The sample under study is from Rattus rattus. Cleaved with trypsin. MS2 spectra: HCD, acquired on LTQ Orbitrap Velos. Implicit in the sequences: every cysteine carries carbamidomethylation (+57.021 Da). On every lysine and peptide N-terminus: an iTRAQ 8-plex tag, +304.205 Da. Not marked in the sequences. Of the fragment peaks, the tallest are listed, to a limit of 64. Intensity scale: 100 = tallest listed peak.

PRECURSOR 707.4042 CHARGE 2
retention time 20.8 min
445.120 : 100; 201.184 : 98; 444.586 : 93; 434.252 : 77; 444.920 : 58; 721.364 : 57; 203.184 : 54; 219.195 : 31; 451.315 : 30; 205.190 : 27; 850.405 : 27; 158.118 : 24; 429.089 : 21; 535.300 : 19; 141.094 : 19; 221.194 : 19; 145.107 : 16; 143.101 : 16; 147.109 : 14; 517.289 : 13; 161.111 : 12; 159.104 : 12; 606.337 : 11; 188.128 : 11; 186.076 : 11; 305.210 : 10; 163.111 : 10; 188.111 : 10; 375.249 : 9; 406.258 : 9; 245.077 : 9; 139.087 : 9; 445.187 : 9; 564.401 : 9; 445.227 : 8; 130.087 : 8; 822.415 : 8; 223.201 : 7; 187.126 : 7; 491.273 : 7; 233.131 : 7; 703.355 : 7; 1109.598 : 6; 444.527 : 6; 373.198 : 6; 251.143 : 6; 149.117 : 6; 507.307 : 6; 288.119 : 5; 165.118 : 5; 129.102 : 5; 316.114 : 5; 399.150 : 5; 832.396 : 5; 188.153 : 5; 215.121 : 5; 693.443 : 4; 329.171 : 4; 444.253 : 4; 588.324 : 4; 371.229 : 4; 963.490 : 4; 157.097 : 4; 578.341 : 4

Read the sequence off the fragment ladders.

The precursor has m/z 707.4042 and charge 2+, which gives a neutral mass of 1412.794 Da.

With water plus a proton (19.018) as the starting point, the y ladder from the C-terminus reads:
y1 451.315: +432.297 = K(+304.21)
y2 564.401: +113.086 = L/I
y3 693.443: +129.042 = E
What remains between the final y ion and the whole peptide (MH+)? 720.36 = unidentified residues

From the N-terminus, the b series, with one proton (1.007) as its origin:
b1 434.252: +433.245 = E with the terminal +304.21
b2 535.300: +101.048 = T
b3 606.337: +71.037 = A
b4 721.364: +115.027 = D
b5 850.405: +129.041 = E
b6 963.490: +113.085 = L/I
From the last b ion to the whole peptide (MH+ - H2O): 432.30 = K(+304.21)

Peptide matched to the spectrum: ETADELK, computed mass 1412.797 Da. These steps cannot tell L from I.

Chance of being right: 99%
Ions assigned:
288.119 → int(TAD)
305.210 → whole tag
316.114 → int(ADE)
406.258 → a1
434.252 → b1
451.315 → y1
507.307 → a2
517.289 → b2-H2O
535.300 → b2
564.401 → y2
578.341 → a3
588.324 → b3-H2O
606.337 → b3
693.443 → y3
703.355 → b4-H2O
721.364 → b4
822.415 → a5
832.396 → b5-H2O
850.405 → b5
963.490 → b6